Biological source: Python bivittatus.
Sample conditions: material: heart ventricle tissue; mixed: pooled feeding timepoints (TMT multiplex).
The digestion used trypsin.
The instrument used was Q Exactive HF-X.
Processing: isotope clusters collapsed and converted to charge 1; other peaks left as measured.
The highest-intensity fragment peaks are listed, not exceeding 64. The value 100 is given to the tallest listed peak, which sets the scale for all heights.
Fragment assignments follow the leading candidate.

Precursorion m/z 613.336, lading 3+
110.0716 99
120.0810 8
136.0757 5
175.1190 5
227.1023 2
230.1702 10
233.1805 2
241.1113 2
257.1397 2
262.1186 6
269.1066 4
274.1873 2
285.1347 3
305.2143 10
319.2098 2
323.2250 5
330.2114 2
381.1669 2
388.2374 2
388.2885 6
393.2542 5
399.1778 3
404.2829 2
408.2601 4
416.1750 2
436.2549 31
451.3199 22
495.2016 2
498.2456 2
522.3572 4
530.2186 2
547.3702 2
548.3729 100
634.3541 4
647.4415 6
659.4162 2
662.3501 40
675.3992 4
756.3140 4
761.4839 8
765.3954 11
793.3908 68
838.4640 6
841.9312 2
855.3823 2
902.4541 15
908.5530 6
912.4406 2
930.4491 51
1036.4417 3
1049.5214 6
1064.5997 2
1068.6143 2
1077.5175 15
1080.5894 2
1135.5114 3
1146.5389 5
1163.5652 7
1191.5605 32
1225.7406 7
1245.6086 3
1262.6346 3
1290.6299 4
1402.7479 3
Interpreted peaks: 451.3199 is y1, 548.3729 is y2, 647.4415 is y3, 761.4839 is y4, 908.5530 is y5, 1402.7479 is y9, 436.2549 is b1, 662.3501 is b3, 793.3908 is b4, 930.4491 is b5, 1077.5175 is b6, 1191.5605 is b7, 1290.6299 is b8, 912.4406 is b5-H2O, 408.2601 is a1, 634.3541 is a3, 765.3954 is a4, 902.4541 is a5, 1049.5214 is a6, 1163.5652 is a7, 1262.6346 is a8, 227.1023 is internal-PE, 241.1113 is internal-MH-CO, 257.1397 is internal-HF-CO, 262.1186 is internal-FN, 269.1066 is internal-MH, 285.1347 is internal-HF, 399.1778 is internal-HFN, 416.1750 is internal-MHF, 495.2016 is internal-PEMH, 498.2456 is internal-HFNV, 530.2186 is internal-MHFN, 756.3140 is internal-PEMHFN, 110.0716 is imm(H), 120.0810 is imm(F), 305.2143 is whole tag
Sequence: [+304.2071]-MPEMHFNVPK[+304.2071] (prob. 0.99)
Mods: a TMTpro tag on the N-terminus and a TMTpro tag on K10 | Monoisotopic mass: 1836.9876 Da | Intensity explained: 85% | Cleavages seen: 8 of 9 | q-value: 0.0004 | From protein: LOW QUALITY PROTEIN: neuroblast differentiation-associated protein AHNAK-like (LOC103063636, A0A9F5N5L0) | Residues the ladder does not order: P2-E3